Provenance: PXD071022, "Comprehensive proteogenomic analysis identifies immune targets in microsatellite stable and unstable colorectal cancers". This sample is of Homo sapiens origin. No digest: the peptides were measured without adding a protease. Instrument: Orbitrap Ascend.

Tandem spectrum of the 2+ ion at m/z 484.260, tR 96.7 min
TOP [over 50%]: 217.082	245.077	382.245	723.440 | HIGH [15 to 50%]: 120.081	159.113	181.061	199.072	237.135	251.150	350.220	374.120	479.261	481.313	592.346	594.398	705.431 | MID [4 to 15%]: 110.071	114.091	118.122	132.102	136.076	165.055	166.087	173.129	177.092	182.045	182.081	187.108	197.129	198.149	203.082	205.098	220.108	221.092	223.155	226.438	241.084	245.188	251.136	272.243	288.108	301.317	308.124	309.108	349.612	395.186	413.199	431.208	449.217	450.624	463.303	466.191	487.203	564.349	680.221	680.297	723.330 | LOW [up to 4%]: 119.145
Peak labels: 132.10 -> y1 | 245.19 -> y2 | 382.25 -> y3 | 481.31 -> y4 | 594.40 -> y5 | 723.44 -> y6 | 245.08 -> b2 | 374.12 -> b3 | 487.20 -> b4 | 723.33 -> b6 | 114.09 -> y1-H2O | 463.30 -> y4-H2O | 705.43 -> y6-H2O | 217.08 -> a2 | 223.16 -> int(HL-CO) | 237.14 -> int(VH) | 251.15 -> int(HL) | 350.22 -> int(LVH) | 479.26 -> int(ELVH) | 110.07 -> Imm-H
First choice: DEELVHLL
Posterior probability: 0.95
Chemical formula: C43H70N10O15 | Bonds covered: 6 of 7 | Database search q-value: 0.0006 | Source protein: Vacuolar protein sorting-associated protein 51 homolog (VPS51, Q9UID3) | Position in protein: 745-752 | Species: Homo sapiens | Observed mass: 966.505 Da | Stretches of unproven order: D1-E2